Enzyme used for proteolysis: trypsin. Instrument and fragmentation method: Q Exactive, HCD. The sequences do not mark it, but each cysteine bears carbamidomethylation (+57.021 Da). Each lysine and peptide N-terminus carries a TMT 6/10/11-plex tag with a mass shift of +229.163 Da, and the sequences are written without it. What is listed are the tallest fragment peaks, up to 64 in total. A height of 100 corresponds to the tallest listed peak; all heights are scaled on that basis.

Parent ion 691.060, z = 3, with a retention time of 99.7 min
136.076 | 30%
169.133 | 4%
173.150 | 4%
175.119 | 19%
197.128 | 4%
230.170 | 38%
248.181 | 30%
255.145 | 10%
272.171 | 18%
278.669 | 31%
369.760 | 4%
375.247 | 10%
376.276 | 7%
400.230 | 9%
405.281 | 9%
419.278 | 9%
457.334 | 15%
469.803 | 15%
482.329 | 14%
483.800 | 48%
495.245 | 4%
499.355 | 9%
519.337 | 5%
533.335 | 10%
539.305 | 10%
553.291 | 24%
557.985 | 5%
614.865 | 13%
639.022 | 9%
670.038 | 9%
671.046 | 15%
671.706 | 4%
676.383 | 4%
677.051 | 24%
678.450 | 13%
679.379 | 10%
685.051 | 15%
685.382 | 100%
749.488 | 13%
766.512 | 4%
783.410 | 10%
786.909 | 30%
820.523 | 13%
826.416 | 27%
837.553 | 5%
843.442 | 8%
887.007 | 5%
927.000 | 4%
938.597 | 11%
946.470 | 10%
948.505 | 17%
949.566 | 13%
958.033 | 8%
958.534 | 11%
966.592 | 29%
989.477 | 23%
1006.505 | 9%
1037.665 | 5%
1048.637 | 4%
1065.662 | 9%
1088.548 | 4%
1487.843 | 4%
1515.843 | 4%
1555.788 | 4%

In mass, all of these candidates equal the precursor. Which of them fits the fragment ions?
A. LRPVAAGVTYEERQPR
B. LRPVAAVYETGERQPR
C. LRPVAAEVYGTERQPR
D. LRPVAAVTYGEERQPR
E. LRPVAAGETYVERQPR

C, LRPVAAEVYGTERQPR. Number of matched b and y ions: 11 for A, 13 for B, 18 for C, 13 for D and 11 for E.

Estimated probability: 99%
Interpreted peaks: [(175.119, "y1"), (272.171, "y2"), (400.230, "y3"), (278.669, "y4++"), (843.442, "y7"), (1006.505, "y8"), (553.291, "y9++"), (786.909, "y14++"), (499.355, "b2"), (766.512, "b5"), (837.553, "b6"), (419.278, "b6++"), (966.592, "b7"), (483.800, "b7++"), (1065.662, "b8"), (533.335, "b8++"), (614.865, "b9++"), (1515.843, "b12"), (255.145, "y2-NH3"), (539.305, "y4-NH3"), (826.416, "y7-NH3"), (989.477, "y8-NH3"), (495.245, "y8-NH3++"), (1088.548, "y9-NH3"), (1555.788, "y14-NH3"), (482.329, "b2-NH3"), (678.450, "b4-NH3"), (749.488, "b5-NH3"), (375.247, "b5-NH3++"), (820.523, "b6-NH3"), (949.566, "b7-NH3"), (1048.637, "b8-NH3"), (938.597, "a7"), (1037.665, "a8"), (1487.843, "a12"), (685.051, "precursor-H2O+++"), (169.133, "int. PV-CO"), (197.128, "int. PV"), (136.076, "Y immonium"), (230.170, "cleaved tag")]